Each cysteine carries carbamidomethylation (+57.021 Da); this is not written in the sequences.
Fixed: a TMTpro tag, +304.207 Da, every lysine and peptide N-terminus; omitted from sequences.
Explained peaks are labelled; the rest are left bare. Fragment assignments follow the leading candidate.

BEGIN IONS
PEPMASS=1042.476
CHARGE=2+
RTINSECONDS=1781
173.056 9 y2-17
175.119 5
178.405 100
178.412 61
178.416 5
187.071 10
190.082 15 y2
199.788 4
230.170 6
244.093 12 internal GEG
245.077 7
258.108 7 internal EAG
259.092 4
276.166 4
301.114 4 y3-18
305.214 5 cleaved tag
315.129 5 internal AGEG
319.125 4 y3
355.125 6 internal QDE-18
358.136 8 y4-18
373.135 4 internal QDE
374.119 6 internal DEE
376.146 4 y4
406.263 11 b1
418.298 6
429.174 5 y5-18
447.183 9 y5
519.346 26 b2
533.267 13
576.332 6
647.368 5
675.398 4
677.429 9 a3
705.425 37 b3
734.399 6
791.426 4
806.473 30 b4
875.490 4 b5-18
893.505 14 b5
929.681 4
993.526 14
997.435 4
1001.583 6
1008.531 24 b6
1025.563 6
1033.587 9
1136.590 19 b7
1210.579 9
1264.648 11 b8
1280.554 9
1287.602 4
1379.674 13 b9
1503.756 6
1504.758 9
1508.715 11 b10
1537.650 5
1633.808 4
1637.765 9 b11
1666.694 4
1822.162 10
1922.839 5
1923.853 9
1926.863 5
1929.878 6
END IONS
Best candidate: TLWTSDQQDEEAGEGN
Probability correct: 0.99
Monoisotopic mass: 2082.9303 Da; Explained intensity: 46%; Organism: Homo sapiens; Observed mass: 2082.937 Da; Specificity: one end was not made by the enzyme

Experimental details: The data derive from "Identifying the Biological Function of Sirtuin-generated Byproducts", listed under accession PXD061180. Organism of origin: Homo sapiens. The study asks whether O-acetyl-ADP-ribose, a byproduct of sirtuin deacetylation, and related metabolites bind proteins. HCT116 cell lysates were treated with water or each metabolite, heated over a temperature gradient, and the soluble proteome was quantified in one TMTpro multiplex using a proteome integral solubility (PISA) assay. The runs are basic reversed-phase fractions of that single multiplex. Protease for the digest: trypsin. Acquired on Orbitrap Fusion Lumos with HCD.